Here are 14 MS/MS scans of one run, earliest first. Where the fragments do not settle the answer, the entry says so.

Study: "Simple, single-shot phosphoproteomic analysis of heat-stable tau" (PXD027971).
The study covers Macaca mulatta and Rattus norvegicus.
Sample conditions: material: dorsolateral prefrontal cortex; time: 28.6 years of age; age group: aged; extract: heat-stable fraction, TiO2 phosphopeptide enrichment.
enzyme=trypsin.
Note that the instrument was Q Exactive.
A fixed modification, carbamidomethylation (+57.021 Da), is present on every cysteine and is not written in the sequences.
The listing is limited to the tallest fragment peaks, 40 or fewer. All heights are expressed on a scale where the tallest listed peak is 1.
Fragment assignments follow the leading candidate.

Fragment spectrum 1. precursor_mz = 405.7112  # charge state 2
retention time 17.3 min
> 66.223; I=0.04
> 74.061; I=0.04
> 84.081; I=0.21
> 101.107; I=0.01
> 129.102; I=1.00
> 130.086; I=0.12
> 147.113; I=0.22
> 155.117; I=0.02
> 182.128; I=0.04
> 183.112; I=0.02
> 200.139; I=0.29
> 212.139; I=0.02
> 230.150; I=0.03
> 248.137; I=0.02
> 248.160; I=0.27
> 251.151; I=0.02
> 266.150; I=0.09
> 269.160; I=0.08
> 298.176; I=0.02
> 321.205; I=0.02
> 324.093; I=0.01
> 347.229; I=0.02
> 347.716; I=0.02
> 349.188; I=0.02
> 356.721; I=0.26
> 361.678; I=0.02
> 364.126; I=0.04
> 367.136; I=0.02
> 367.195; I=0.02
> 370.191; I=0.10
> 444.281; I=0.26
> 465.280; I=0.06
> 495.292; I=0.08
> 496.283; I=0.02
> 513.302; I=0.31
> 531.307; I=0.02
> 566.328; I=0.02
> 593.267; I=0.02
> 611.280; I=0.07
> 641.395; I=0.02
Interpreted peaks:
74.06	imm. T
84.08	imm. K-NH3
101.11	imm. K
129.10	y1-H2O
130.09	y1-NH3
147.11	y1
182.13	b2-H2O
183.11	b2-NH3
200.14	b2
230.15	y2-H2O
248.16	y2
269.16	b3-H3PO4
298.18	internal PVT
321.21	y6-H3PO4²⁺
347.23	y3
356.72	parent-H3PO4²⁺
361.68	y6-NH3²⁺
364.13	internal S[Phospho]PV
367.14	b3
370.19	y6²⁺
444.28	y4
465.28	b5-H3PO4
513.30	y5-H3PO4
566.33	b6-H3PO4
593.27	y5-H2O
611.28	y5
641.40	y6-H3PO4
Interpretation: AKS[Phospho]PVTK
Confidence in the match: 0.98
Lower-ranked matches: none found

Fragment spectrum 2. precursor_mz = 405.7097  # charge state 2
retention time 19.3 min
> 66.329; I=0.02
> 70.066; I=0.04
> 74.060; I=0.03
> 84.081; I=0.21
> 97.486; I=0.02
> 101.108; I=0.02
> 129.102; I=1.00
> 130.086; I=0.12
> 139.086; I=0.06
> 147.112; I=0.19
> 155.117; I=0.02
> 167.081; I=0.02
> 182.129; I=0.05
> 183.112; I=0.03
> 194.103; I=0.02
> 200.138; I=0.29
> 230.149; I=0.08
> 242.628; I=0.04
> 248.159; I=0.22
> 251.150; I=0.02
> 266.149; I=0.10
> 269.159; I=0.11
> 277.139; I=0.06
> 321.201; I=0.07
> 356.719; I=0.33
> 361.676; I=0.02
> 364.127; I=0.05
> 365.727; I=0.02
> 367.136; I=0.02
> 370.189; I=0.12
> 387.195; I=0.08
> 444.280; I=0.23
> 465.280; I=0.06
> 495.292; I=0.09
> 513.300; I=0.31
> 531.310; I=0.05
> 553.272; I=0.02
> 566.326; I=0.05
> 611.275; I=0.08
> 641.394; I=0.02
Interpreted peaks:
70.07	imm. P
74.06	imm. T
84.08	imm. K-NH3
101.11	imm. K
129.10	y1-H2O
130.09	y1-NH3
147.11	y1
182.13	b2-H2O
183.11	b2-NH3
200.14	b2
230.15	y2-H2O
248.16	y2
269.16	b3-H3PO4
321.20	y6-H3PO4²⁺
356.72	parent-H3PO4²⁺
361.68	y6-NH3²⁺
364.13	internal S[Phospho]PV
367.14	b3
370.19	y6²⁺
444.28	y4
465.28	b5-H3PO4
513.30	y5-H3PO4
566.33	b6-H3PO4
611.28	y5
641.39	y6-H3PO4
Interpretation: AKS[Phospho]PVTK
Confidence in the match: 0.90
Lower-ranked matches: none found

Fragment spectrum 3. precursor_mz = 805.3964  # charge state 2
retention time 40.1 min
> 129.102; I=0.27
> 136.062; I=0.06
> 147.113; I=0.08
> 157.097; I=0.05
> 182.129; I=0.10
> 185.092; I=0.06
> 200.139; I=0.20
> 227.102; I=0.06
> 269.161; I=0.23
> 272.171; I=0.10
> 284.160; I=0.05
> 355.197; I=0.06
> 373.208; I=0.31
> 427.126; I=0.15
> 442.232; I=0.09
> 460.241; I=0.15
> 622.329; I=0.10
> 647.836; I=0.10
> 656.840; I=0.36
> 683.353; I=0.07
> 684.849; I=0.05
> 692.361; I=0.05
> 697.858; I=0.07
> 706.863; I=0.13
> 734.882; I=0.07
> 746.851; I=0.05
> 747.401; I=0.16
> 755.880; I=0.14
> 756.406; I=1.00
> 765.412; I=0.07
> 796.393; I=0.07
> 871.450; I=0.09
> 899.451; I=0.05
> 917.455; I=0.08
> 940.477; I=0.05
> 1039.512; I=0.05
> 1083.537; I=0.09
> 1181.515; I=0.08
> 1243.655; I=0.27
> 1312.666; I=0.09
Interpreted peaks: no assignments
Interpretation: none found

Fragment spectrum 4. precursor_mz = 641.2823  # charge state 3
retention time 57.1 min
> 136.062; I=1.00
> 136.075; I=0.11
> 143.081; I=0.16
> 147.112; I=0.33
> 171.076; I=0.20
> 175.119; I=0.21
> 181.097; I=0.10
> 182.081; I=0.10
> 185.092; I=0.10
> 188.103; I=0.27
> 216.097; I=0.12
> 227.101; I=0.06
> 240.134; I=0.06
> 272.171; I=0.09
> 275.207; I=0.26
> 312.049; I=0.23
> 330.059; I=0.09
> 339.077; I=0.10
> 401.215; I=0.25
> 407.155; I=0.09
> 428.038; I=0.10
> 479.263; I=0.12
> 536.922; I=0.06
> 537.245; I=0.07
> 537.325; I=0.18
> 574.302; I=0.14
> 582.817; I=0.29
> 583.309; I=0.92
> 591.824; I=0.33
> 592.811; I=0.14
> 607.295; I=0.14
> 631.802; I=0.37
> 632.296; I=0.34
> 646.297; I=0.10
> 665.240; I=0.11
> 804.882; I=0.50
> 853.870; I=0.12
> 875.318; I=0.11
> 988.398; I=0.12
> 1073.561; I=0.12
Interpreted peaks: no assignments
Interpretation: unknown

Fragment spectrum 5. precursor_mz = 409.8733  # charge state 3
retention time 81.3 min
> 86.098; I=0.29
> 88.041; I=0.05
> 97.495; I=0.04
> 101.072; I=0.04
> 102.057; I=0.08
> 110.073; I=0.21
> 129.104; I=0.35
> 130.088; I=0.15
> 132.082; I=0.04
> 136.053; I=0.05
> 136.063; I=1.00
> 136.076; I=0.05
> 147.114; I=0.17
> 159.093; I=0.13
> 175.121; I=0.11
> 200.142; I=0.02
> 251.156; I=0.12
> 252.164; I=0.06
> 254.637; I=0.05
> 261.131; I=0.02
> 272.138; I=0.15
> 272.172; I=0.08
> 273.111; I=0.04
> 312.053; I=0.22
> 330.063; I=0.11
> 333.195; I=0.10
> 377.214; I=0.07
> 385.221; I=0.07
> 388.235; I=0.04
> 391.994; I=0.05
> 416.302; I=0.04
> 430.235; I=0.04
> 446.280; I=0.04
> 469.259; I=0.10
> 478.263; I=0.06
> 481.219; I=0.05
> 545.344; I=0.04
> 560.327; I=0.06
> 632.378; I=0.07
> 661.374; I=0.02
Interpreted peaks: no assignments
Interpretation: unknown

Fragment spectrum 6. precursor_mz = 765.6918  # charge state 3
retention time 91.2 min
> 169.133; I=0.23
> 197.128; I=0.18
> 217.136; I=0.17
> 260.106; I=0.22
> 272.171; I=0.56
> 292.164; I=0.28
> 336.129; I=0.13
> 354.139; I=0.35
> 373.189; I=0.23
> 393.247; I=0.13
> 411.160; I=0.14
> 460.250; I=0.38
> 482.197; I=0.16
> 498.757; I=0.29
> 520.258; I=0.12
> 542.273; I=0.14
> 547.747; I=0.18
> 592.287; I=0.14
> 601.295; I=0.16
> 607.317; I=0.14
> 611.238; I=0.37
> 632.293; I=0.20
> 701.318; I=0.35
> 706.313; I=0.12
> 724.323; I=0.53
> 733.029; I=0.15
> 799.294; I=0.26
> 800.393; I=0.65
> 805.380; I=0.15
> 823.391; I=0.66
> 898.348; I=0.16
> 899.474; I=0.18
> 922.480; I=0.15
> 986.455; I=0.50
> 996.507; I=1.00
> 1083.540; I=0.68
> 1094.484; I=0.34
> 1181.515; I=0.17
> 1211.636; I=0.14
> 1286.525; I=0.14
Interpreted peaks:
169.13	internal PV-CO
197.13	internal PV
272.17	y2
292.16	internal YK
336.13	b3-H2O
354.14	b3
411.16	b4
460.25	y4
482.20	b5
498.76	y10-H3PO4²⁺
542.27	y11-H3PO4²⁺
547.75	y10²⁺
592.29	b11-H2O²⁺
601.30	b11²⁺
611.24	b6
632.29	y6
701.32	y7-H3PO4
706.31	b7-H2O
724.32	b7
733.03	parent-H3PO4³⁺
799.29	y7
800.39	y8-H3PO4
805.38	b8-H2O
823.39	b8
922.48	y18-H3PO4²⁺
986.46	b9
996.51	y10-H3PO4
1083.54	y11-H3PO4
1094.48	y10
1181.52	y11
1211.64	y12-H3PO4
Interpretation: TDHGAEIVYKSPVVS[Phospho]GDTSPR
Confidence in the match: 0.95
Lower-ranked matches: none found

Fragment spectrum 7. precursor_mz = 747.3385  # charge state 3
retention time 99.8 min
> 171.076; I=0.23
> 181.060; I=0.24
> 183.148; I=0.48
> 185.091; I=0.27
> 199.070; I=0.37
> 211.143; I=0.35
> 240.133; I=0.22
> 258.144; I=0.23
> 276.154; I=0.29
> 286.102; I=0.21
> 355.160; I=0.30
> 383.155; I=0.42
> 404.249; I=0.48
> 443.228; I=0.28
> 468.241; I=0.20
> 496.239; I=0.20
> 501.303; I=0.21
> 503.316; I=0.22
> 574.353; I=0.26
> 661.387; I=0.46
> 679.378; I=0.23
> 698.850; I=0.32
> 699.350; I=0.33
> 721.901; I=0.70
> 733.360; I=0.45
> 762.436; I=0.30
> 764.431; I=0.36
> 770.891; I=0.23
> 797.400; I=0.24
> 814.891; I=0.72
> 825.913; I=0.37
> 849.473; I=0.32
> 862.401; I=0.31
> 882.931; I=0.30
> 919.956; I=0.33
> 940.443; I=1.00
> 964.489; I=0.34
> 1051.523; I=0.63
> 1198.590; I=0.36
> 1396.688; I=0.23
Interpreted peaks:
183.15	internal PL-CO
185.09	internal SP
199.07	b2-H2O
211.14	internal PL
258.14	y2-H2O
276.15	y2
286.10	b3-H2O
383.16	b4-H2O
404.25	y3
496.24	b5-H2O
503.32	y4
574.35	y5
661.39	y6
698.85	y13²⁺
699.35	y13²⁺+i
733.36	y14-H3PO4²⁺
762.44	y7
814.89	y15-H3PO4²⁺
849.47	y8
919.96	y17-H3PO4²⁺
964.49	y9
1051.52	y10
1198.59	y11
1396.69	y13
Interpretation: ESSPLYS[Phospho]PTFSDSTSAVKEK
Confidence in the match: 0.99
Lower-ranked matches: none found

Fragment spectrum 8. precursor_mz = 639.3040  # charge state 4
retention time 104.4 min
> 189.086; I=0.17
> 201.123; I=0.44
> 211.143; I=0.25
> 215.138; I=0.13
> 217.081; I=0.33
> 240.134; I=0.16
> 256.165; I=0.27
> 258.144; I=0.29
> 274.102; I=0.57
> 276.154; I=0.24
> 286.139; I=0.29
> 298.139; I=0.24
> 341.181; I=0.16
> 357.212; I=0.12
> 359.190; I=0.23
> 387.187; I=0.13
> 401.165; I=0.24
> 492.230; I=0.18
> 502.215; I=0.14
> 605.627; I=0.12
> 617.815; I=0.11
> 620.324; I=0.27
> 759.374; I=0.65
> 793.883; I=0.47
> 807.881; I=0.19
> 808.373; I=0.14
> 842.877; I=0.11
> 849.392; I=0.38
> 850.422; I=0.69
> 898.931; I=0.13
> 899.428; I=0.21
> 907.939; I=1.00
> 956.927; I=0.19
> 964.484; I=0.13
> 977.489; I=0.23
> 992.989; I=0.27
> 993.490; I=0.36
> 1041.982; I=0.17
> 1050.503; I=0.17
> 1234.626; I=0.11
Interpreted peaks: no assignments
Interpretation: not identified

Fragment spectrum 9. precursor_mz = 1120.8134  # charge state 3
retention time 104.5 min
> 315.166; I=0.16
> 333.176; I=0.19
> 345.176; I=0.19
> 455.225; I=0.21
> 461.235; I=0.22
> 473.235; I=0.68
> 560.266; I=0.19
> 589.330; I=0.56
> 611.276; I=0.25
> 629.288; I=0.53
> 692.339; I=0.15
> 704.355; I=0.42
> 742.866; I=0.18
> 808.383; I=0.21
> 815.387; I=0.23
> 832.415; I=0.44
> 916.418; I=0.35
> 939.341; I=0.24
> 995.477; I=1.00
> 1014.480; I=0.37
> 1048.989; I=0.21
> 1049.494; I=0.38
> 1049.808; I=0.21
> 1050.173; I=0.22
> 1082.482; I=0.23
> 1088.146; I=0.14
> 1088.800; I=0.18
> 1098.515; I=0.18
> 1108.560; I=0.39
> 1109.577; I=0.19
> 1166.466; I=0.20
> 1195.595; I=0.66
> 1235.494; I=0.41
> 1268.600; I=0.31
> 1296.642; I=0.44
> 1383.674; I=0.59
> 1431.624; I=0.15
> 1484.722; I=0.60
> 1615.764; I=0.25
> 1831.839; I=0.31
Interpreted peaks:
315.17	y3-H2O
333.18	y3
345.18	b3
455.23	b4-H2O
461.24	y4
473.24	b4
560.27	b5
589.33	y5
629.29	b6-H3PO4
692.34	y12²⁺
704.36	y6
742.87	y13²⁺
808.38	y14²⁺
815.39	y7-NH3
832.42	y7
916.42	y16²⁺
939.34	b8
995.48	y8
1014.48	y18²⁺
1048.99	y19-H3PO4²⁺
1049.49	y19-H3PO4²⁺+i
1088.15	parent-H3PO4³⁺
1108.56	y9
1166.47	b10
1195.60	y10
1235.49	b11-H3PO4
1268.60	y23-H3PO4²⁺
1296.64	y11
1383.67	y12
1431.62	b13-H3PO4
1484.72	y13
1615.76	y14
1831.84	y16
Interpretation: SEKQSS[Phospho]PDQVS[Phospho]PVSEMTSTSLYQDKQEGK
Confidence in the match: 0.98
Lower-ranked matches: none found

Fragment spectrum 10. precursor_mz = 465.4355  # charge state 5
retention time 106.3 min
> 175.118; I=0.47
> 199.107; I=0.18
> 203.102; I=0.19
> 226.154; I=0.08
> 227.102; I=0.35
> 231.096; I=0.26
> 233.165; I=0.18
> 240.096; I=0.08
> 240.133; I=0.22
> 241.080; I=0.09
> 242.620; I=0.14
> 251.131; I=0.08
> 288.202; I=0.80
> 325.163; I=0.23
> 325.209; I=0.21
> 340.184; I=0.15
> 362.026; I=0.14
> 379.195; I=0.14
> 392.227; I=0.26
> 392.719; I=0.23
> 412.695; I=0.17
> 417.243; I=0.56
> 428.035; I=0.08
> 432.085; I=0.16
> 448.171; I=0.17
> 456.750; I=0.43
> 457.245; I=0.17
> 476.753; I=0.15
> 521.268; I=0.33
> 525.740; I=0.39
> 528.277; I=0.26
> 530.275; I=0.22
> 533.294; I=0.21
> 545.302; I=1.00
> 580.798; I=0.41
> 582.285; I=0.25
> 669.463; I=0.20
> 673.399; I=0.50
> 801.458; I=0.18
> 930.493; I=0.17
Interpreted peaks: no assignments
Interpretation: none found

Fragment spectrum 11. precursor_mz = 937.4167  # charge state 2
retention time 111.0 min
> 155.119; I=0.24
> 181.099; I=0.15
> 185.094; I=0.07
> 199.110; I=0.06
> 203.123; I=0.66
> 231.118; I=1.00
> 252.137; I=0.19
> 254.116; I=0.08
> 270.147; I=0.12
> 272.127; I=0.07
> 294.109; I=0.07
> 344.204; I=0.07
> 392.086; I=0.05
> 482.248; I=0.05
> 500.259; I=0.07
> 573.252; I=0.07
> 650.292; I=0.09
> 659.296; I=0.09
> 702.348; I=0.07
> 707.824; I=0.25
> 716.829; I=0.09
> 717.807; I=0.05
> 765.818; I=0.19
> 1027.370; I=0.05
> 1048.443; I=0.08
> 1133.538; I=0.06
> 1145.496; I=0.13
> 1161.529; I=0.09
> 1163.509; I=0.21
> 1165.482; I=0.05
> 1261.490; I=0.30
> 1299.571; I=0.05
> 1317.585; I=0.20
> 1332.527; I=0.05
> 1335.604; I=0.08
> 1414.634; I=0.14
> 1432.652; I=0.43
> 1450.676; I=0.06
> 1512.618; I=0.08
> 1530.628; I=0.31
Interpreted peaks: no assignments
Interpretation: not identified

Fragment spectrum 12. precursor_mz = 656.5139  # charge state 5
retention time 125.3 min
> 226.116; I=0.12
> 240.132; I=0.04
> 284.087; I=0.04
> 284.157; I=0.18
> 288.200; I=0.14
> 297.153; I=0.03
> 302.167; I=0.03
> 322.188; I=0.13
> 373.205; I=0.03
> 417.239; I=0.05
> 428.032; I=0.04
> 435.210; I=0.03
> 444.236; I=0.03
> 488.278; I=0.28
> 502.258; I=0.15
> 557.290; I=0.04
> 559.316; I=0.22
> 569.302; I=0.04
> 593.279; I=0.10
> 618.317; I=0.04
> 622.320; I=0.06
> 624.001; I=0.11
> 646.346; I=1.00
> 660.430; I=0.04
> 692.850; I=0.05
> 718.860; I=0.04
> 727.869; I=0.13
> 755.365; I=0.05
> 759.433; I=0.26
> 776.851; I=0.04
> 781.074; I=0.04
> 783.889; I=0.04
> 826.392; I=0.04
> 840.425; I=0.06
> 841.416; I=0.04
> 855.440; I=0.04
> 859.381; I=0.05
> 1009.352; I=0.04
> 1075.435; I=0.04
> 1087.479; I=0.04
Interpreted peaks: no assignments
Interpretation: not identified

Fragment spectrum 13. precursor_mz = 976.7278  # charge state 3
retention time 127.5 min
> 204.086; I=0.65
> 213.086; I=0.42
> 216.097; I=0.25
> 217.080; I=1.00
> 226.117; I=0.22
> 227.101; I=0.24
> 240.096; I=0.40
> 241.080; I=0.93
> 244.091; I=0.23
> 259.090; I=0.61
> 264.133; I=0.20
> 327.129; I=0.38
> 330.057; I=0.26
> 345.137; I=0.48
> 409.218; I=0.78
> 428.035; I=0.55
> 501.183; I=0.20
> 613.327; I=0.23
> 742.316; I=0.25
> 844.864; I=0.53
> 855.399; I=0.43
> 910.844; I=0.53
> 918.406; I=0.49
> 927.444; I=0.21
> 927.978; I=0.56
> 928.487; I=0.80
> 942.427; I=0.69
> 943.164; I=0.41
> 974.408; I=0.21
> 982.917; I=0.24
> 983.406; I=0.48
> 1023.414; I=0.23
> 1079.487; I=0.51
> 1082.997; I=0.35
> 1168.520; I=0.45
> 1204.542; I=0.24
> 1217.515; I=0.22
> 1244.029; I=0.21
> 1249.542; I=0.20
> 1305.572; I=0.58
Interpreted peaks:
216.10	internal QS
217.08	b2
227.10	internal PE
327.13	b3-H2O
345.14	b3
409.22	y3
501.18	b5-H2O
742.32	y6
844.86	y15-H3PO4²⁺
855.40	y7
918.41	y16-H3PO4²⁺
942.43	y8
982.92	y17-H3PO4²⁺
1079.49	y9
1305.57	y11
Interpretation: SEQSSM[Oxidation]SIEFGQES[Phospho]PEHSLAM[Oxidation]DFSR
Confidence in the match: 0.99
Lower-ranked matches: none found

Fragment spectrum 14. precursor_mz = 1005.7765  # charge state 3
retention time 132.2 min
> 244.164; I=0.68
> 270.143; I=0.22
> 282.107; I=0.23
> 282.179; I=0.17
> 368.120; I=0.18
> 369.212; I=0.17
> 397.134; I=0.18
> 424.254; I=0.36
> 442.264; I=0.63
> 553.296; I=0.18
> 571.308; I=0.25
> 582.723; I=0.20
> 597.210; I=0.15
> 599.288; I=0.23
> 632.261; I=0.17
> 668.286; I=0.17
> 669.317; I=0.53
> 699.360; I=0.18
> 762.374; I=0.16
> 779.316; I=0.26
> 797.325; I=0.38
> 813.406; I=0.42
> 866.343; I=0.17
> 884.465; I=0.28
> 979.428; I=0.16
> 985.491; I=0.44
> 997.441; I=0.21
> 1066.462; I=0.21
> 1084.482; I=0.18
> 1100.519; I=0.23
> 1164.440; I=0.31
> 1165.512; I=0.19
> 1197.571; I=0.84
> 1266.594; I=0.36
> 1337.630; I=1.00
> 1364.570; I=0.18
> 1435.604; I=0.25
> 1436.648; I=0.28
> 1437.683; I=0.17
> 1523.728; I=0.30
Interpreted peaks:
244.16	y2
270.14	b3-H3PO4
368.12	b3
424.25	y4-H2O
442.26	y4
553.30	y5-H2O
571.31	y5
599.29	y11²⁺
668.29	b7-H3PO4
669.32	y13-H3PO4²⁺
699.36	y6
762.37	y15-H3PO4²⁺
797.33	b8-H3PO4
813.41	y7
985.49	y9
997.44	b10-H3PO4
1084.48	b11-H3PO4
1100.52	y10
1164.44	b11-H2O
1197.57	y11
1266.59	y12-H3PO4
1337.63	y13-H3PO4
1364.57	y12
1435.60	y13
1523.73	y15-H3PO4
Interpretation: SLS[Phospho]PDDAESLSVLSVAS[Phospho]PDTANQEPTPK
Confidence in the match: 0.85
Lower-ranked matches: S[Phospho]LSPDDAESLSVLSVAS[Phospho]PDTANQEPTPK (0.15)